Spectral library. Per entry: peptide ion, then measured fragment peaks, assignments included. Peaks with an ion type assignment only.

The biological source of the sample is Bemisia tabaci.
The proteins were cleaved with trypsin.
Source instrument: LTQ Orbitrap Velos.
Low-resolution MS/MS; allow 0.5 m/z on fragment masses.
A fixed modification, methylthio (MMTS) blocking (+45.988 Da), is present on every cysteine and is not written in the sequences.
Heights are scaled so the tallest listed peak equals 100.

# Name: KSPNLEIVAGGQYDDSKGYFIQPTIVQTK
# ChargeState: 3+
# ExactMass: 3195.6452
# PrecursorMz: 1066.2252
# M/Z,abundance,ion
786.5,100.0,y7
1123.2,61.8,y20(2+)
1158.8,52.0,y21(2+)
1208.2,43.8,y22(2+)
1174.6,41.9,y10
1027.6,41.6,y9
1329.3,40.6,y24(2+)
1491.3,38.2,y27(2+)
952.4,37.3,b9
1394.6,35.2,y12
1206.2,34.6,b22(2+)
1264.6,32.7,y23(2+)
881.5,29.2,b8
1175.7,27.1,y10+i
1587.6,26.3,b15
787.5,26.2,y7+i
805.4,25.7,y14(2+)
863.1,22.8,y15(2+)
1534.8,21.8,y28(2+)
914.5,19.5,y8
1142.1,19.3,b21(2+)
1003.0,18.8,b19-H2O(2+)
1588.5,17.3,b15+i
1361.6,16.7,b25(2+)
1337.7,14.4,y11
Chance of being right: 99%

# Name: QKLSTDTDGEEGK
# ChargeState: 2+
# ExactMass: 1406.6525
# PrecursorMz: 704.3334
# M/Z,abundance,ion
695.2,100.0,precursor-H2O(2+)
519.2,8.0,y5
1038.2,7.9,y10
735.3,7.1,y7
1151.3,7.0,y11
1039.2,4.0,y10+i
673.2,3.9,b6
1152.3,3.3,y11+i
Chance of being right: 99%

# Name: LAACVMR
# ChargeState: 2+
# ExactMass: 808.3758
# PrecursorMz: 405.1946
# M/Z,abundance,ion
625.2,100.0,y5
185.1,23.1,b2
554.2,18.6,y4
157.1,11.2,a2 or y1-H2O
696.3,10.2,y6
396.2,8.6,precursor-H2O(2+)
626.2,7.7,y5+i
175.1,3.3,y1
504.2,2.3,b5
635.2,1.7,b6
Chance of being right: 98%

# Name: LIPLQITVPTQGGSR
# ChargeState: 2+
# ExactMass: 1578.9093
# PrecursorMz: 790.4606
# M/Z,abundance,ion
677.5,100.0,y13(2+)
702.4,44.0,y7
902.4,13.4,y9
878.5,13.2,b8
703.4,7.7,y7+i
801.4,7.1,y8
860.5,6.7,b8-H2O
1015.4,6.2,y10
903.4,4.7,y9+i
879.5,4.3,b8+i
1143.4,3.1,y11
1353.5,2.5,y13
1016.4,2.4,y10+i
802.4,2.0,y8+i
Chance of being right: 99%

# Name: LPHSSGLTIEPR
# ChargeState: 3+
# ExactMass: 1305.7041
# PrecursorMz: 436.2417
# M/Z,abundance,ion
514.3,100.0,y4
692.3,57.0,b7
397.6,55.2,b8(2+)
509.4,49.7,b10-H2O(2+)
518.4,48.4,b10(2+)
793.3,35.0,b8
615.3,33.8,y5
579.2,29.8,b6
257.7,26.1,y4(2+)
453.9,18.4,b9(2+)
515.4,15.9,y4+i
Chance of being right: 99%

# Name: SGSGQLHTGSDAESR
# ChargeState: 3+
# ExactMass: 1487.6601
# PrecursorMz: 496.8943
# M/Z,abundance,ion
673.0,100.0,y13(2+)
629.4,61.6,y12(2+)
536.9,23.5,y10(2+)
462.2,19.0,y4
701.5,18.9,y14(2+)
664.0,18.8,y13-H2O(2+) or y6
449.1,16.9,y13(3+)
605.4,12.4,b13-H2O(2+)
262.3,8.5,y2
601.0,7.8,y11(2+)
412.0,6.9,y8(2+)
577.3,5.7,y5
721.3,5.5,y7
Chance of being right: 99%